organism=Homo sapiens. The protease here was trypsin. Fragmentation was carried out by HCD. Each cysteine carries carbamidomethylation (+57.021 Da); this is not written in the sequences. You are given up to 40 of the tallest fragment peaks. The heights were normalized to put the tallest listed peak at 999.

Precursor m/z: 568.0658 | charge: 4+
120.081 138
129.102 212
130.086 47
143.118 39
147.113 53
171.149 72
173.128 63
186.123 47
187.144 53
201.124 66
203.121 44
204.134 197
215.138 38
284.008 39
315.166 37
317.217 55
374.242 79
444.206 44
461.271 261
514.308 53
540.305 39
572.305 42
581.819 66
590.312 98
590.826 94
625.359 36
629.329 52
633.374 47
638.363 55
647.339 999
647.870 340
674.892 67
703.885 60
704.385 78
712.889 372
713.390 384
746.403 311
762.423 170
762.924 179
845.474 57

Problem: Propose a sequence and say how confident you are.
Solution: KSVKRGFEFTLMVVGESGLGK (99%)

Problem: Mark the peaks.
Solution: 120.08 (Imm-F), 129.10 (y(1)-H2O), 130.09 (y(1)-NH3), 147.11 (y(1)), 186.12 (y(2)-H2O), 187.14 (int(TL-CO)), 204.13 (y(2)), 215.14 (int(TL)), 315.17 (y(7)-H2O++), 317.22 (y(3)), 374.24 (y(4)), 461.27 (y(5)), 540.31 (b(9)++), 572.31 (y(6)-H2O), 581.82 (b(10)-H2O++), 590.31 (y(6)), 590.83 (b(10)++), 629.33 (y(7)-H2O), 638.36 (b(11)-H2O++), 647.34 (y(7)), 703.89 (b(12)-H2O++), 704.39 (b(12)-H2O++ M+1), 712.89 (b(12)++), 713.39 (b(12)++ M+1), 746.40 (y(8)), 762.42 (b(13)++), 762.92 (b(13)++ M+1), 845.47 (y(9))

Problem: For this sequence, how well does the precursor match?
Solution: The theoretical value, m/z 568.0648, yields a relative error of +1.8 ppm.

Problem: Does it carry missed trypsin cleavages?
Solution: The missed-cleavage count is 3, with no cut after K1, K4 and R5.

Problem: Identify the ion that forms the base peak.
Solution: m/z 647.339 is y(7): the last 7 residues (GESGLGK), charge 1+.